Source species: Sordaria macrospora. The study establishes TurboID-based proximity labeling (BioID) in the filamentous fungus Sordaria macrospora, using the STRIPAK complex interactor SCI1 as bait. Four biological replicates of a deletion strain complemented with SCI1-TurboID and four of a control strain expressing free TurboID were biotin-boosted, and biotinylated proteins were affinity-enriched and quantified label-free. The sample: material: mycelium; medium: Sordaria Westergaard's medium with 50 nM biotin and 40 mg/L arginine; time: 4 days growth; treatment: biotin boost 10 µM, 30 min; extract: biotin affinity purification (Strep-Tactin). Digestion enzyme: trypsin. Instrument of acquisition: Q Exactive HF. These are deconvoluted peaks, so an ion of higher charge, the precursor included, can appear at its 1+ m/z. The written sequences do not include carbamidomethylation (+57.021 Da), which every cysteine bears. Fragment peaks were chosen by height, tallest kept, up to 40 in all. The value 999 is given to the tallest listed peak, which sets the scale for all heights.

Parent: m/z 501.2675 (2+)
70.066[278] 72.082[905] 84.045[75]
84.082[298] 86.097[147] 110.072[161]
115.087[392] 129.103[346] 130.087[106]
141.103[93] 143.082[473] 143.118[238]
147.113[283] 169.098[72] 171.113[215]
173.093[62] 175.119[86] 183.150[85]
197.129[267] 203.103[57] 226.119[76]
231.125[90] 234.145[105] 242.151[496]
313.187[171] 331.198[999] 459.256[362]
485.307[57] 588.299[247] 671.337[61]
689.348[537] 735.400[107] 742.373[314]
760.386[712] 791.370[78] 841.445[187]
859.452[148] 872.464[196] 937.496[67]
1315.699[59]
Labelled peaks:
y1 +K 147.113
y2 +S 234.145
y3 +P 331.198
y5 +GA 459.256
y6 +E 588.299
y7 +T 689.348
y8 +A 760.386
y9 +V 859.452
b2 +AA 143.082
b3 +V 242.151
b4 +A 313.187
b8 671.337
y1-18 129.103
y1-17 130.087
y8-18 742.373
y9-18 841.445
a2 115.087
internal-AP-28 141.103
internal-AV-28 143.118
internal-AP 169.098
internal-AV 171.113
internal-AT 173.093
internal-GAP 226.119
immonium P 70.066
immonium V 72.082
immonium E-18 84.045
immonium K-17 84.082
Leading candidate: AAVATEGAPSK
Probability: 99%
Formula: C42H72N12O16 | Error: +1.5 ppm | Matched intensity: 85% | Bonds covered: 8 of 10 | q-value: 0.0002 | Protein match: AMP-activated protein kinase glycogen-binding domain-containing protein (SMACR_07073, A0A8S8ZLW7) | Neutral mass: 1000.520 Da | Order taken from the database: G7-A8